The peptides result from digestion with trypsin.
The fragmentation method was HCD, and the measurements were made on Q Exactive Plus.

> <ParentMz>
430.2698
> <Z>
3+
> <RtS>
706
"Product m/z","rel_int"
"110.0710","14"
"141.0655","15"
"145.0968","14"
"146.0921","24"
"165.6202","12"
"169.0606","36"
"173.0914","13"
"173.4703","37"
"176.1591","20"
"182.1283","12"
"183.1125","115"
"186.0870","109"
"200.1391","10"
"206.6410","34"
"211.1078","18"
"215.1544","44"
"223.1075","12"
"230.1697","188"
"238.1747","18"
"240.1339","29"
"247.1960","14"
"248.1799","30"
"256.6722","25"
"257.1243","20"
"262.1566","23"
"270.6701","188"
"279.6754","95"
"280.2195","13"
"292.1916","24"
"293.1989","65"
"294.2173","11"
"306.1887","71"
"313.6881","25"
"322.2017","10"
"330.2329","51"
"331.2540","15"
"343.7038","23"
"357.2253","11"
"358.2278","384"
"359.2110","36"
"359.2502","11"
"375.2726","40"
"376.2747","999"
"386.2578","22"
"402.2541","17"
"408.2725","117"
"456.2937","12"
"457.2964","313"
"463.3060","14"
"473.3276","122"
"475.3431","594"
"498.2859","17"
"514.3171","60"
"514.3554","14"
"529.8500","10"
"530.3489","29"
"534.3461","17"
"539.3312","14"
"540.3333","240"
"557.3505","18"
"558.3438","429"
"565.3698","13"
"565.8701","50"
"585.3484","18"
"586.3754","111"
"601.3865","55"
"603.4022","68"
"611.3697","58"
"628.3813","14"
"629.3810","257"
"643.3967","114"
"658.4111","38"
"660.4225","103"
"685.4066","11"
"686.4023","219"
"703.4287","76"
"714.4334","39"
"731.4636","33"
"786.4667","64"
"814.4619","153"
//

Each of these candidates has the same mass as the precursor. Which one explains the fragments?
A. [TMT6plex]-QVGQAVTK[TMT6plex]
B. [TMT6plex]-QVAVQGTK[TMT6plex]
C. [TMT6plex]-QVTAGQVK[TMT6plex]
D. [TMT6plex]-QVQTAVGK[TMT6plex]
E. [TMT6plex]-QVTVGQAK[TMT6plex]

Answer C: [TMT6plex]-QVTAGQVK[TMT6plex]. Matches (b and y ions) = 4 for A, 4 for B, 12 for C, 6 for D and 6 for E.

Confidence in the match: firm
Ion assignments: internal-TA-CO = 145.0968; internal-TA = 173.0914; internal-GQ = 186.0870; cleaved tag = 230.1697; y(2)++ = 238.1747; internal-AGQ = 257.1243; y(4)-NH3++ = 322.2017; a(1)+ = 330.2329; b(1)+ = 358.2278; y(1)-NH3+ = 359.2502; y(1)+ = 376.2747; b(2)+ = 457.2964; y(2)+ = 475.3431; a(3)+ = 530.3489; b(3)-H2O+ = 540.3333; b(3)+ = 558.3438; y(3)-NH3+ = 586.3754; a(4)+ = 601.3865; y(3)+ = 603.4022; b(4)-H2O+ = 611.3697; b(4)+ = 629.3810; y(4)-NH3+ = 643.3967; a(5)+ = 658.4111; y(4)+ = 660.4225; b(5)+ = 686.4023; y(5)-NH3+ = 714.4334; y(5)+ = 731.4636; a(6)+ = 786.4667; b(6)+ = 814.4619